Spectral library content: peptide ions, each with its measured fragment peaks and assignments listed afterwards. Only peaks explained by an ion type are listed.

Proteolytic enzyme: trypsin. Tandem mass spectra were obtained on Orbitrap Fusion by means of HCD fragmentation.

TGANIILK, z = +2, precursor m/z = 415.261
[
1) (129.102,100) y1-H2O
2) (130.086,51) y1-NH3
3) (131.082,62) a2
4) (147.113,98) y1
5) (159.076,86) b2
6) (242.186,18) y2-H2O
7) (243.108,27) internal-GAN
8) (260.197,83) y2
9) (299.172,45) internal-ANI
10) (341.218,25) internal-NII
11) (344.156,19) b4
12) (356.194,58) internal-GANI
13) (373.281,77) y3
14) (412.254,21) internal-ANII
15) (440.212,12) b5-NH3
16) (457.241,13) b5
17) (486.365,16) y4
18) (600.408,27) y5
19) (671.443,42) y6
20) (728.466,78) y7
]
P(correct): 0.99

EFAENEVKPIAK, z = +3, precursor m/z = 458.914
[
1) (120.081,100) imm F
2) (129.102,56) y1-H2O
3) (130.086,20) y1-NH3
4) (147.113,38) y1
5) (173.092,32) internal-AE-CO
6) (183.149,9) internal-PI-CO
7) (200.139,7) y2-H2O
8) (201.087,30) internal-AE
9) (201.124,11) y2-NH3
10) (211.144,7) internal-PI
11) (216.098,8) internal-EN-CO
12) (218.150,27) y2
13) (226.082,16) internal-EN-H2O
14) (244.093,27) internal-EN
15) (249.124,32) a2
16) (259.108,14) b2-H2O
17) (282.181,16) internal-PIA
18) (315.129,7) internal-AEN
19) (330.145,6) b3-H2O
20) (331.234,7) y3
21) (383.745,9) y7-H2O²⁺
22) (410.277,16) y4-H2O
23) (428.287,73) y4
24) (441.258,12) y8-NH3²⁺
25) (441.760,12) y8-NH3²⁺ 13C
26) (444.173,10) internal-AENE
27) (449.772,26) y8²⁺
28) (505.288,26) y9-H2O²⁺
29) (505.789,26) y9-H2O²⁺ 13C
30) (514.292,17) y9²⁺
31) (514.794,19) y9²⁺ 13C
32) (549.811,26) y10²⁺
33) (550.311,31) y10²⁺ 13C
34) (556.382,21) y5
35) (655.450,22) y6
36) (784.492,17) y7
37) (898.531,14) y8
]
P(correct): 0.99

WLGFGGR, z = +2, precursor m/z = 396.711
[
1) (120.081,35) imm F
2) (158.092,10) y1-NH3
3) (159.092,49) imm W
4) (175.119,17) y1
5) (215.114,6) y2-NH3
6) (272.136,14) y3-NH3
7) (272.175,41) a2
8) (289.162,9) y3
9) (300.171,3) b2
10) (419.202,4) y4-NH3
11) (436.230,16) y4
12) (476.225,8) y5-NH3
13) (493.251,100) y5
14) (606.335,52) y6
]
P(correct): 0.99

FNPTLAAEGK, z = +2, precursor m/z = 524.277
[
1) (120.081,71) imm F
2) (129.102,12) y1-H2O
3) (130.086,5) y1-NH3
4) (147.112,8) y1
5) (171.113,10) internal-PT-CO
6) (181.097,5) internal-PT-H2O
7) (187.108,22) y2-NH3
8) (199.108,10) internal-PT
9) (204.134,15) y2
10) (212.102,3) internal-NP
11) (234.124,9) a2
12) (245.092,30) b2-NH3
13) (262.118,41) b2
14) (286.176,4) internal-TLA
15) (315.166,5) y3-H2O
16) (333.176,9) y3
17) (341.156,6) b3-H2O
18) (383.229,6) internal-PTLA
19) (393.721,73) y8²⁺
20) (404.214,16) y4
21) (454.268,3) internal-PTLAA
22) (475.251,23) y5
23) (515.761,5) precursor-NH3²⁺
24) (583.309,8) internal-PTLAAE
25) (588.334,27) y6
26) (671.375,4) y7-H2O
27) (689.382,22) y7
28) (768.428,9) y8-H2O
29) (786.435,100) y8
30) (900.477,3) y9
]
P(correct): 0.99